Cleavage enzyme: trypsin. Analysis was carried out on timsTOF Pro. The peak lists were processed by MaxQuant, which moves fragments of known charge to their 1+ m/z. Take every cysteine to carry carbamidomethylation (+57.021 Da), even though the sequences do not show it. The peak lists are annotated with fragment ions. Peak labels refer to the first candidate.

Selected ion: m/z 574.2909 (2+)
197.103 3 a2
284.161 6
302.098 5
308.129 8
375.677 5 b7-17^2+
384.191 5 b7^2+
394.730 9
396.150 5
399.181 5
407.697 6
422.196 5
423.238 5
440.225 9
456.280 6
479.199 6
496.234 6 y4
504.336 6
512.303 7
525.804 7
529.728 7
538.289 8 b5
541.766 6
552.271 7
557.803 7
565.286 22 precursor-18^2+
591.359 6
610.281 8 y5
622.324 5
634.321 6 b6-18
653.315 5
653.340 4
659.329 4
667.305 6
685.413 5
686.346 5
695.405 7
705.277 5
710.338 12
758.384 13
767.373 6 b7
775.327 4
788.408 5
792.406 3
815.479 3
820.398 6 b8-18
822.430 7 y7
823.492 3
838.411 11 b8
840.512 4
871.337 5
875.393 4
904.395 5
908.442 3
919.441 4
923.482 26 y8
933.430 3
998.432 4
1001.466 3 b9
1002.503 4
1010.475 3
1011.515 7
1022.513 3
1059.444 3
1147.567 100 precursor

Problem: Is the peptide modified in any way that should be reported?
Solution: Modifications to report: none.

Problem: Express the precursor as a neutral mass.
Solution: 1146.567 Da; that is (m/z − 1.00728) times 2.

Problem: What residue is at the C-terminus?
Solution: That is lysine (K).

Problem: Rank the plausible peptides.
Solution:
#1 HSTLVNDAYK	secure

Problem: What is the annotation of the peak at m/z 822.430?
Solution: m/z 822.430 = y7; the last 7 residues (LVNDAYK), charge 1+.

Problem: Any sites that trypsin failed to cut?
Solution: None.

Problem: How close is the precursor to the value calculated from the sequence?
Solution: theoretical_mz=574.2907; error=+0.3 ppm.